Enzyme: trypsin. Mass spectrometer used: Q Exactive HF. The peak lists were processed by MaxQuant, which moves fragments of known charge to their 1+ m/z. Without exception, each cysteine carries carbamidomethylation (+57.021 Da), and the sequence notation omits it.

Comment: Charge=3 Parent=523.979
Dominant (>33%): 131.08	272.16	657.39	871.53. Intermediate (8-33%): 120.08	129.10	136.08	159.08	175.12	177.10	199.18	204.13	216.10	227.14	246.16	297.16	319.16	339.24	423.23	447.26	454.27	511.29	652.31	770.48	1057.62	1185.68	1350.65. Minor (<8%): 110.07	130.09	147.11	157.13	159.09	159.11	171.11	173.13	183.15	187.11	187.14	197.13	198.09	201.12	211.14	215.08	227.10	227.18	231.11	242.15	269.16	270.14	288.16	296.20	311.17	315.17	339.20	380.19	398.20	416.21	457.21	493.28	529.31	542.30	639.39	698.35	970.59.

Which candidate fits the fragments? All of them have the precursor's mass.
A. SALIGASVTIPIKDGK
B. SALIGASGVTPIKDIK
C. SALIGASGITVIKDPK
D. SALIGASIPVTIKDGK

Answer A: SALIGASVTIPIKDGK. Compare the matched b and y ions: 12 for A, 7 for B, 7 for C and 10 for D.

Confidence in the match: confident, 99%
Labelled peaks: 657.39 [y6]; 272.16 [b3]; 871.53 [y8]; 131.08 [a2]; 159.08 [b2]; 199.18 [int. LI-28]; 1185.68 [y12]; 129.10 [y1-18]; 770.48 [y7]; 204.13 [y2]; 447.26 [y4]; 216.10 [int. GAS]; 454.27 [int. PIKD]; 339.24 [int. PIK]; 319.16 [y3]; 511.29 [int. PIKDG]; 1057.62 [y10]; 171.11 [int. IG]; 173.13 [int. VT-28]; 211.14 [int. IP]; 201.12 [int. VT]; 639.39 [y6-18]; 970.59 [y9]; 227.18 [int. LI]; 198.09 [int. GAS-18]; 183.15 [int. IP-28]; 187.11 [y2-17]; 270.14 [int. SVT-18]; 147.11 [y1]; 288.16 [int. SVT]; 242.15 [int. IGA]; 130.09 [y1-17]; 315.17 [int. GASV]